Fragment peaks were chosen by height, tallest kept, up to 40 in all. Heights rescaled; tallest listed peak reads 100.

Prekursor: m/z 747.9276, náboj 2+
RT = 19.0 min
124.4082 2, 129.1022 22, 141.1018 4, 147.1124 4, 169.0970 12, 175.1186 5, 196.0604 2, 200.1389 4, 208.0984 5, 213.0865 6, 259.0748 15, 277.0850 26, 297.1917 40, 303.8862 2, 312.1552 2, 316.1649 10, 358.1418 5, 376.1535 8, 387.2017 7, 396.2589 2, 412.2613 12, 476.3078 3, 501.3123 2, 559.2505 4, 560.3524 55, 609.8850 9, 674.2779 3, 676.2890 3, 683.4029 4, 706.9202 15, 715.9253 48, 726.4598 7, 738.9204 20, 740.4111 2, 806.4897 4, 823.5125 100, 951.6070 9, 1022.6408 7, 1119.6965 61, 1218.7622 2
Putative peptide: EM(ox)VPAKPPKGLVGR
ID confidence: very strong
Monoisotopic mass: 1493.8388 Da | Precursor mass error: +1.2 ppm | Share of listed intensity explained: 85% | Bonds covered: 9 of 13 | Neutral mass: 1493.841 Da | Stretches of unproven order: P8-K9, G10-G13
Matched peaks: 175.12 [y1+]; 501.31 [y5+]; 726.46 [y7+]; 823.51 [y8+]; 412.26 [y8++]; 951.61 [y9+]; 476.31 [y9++]; 1022.64 [y10+]; 1119.70 [y11+]; 560.35 [y11++]; 1218.76 [y12+]; 609.89 [y12++]; 683.40 [y13++]; 277.09 [b2+]; 376.15 [b3+]; 806.49 [y8-NH3+]; 213.09 [b2-CH4SO+]; 259.07 [b2-H2O+]; 312.16 [b3-CH4SO+]; 358.14 [b3-H2O+]; 715.93 [precursor-CH4SO++]; 738.92 [precursor-H2O++]; 141.10 [int(PA-CO)]; 169.10 [int(PA)]; 200.14 [int(AK)]; 297.19 [int(PAK)]; 396.26 [int(VPAK)]

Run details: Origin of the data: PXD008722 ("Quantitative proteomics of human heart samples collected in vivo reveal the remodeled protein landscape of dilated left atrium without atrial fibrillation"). The biological material was derived from Homo sapiens. Conditions of this sample: material: right atrium biopsy; clinical group: mitral valve regurgitation; fraction: 8. Protease for the digest: trypsin. Note that the data were acquired on Q Exactive with HCD fragmentation.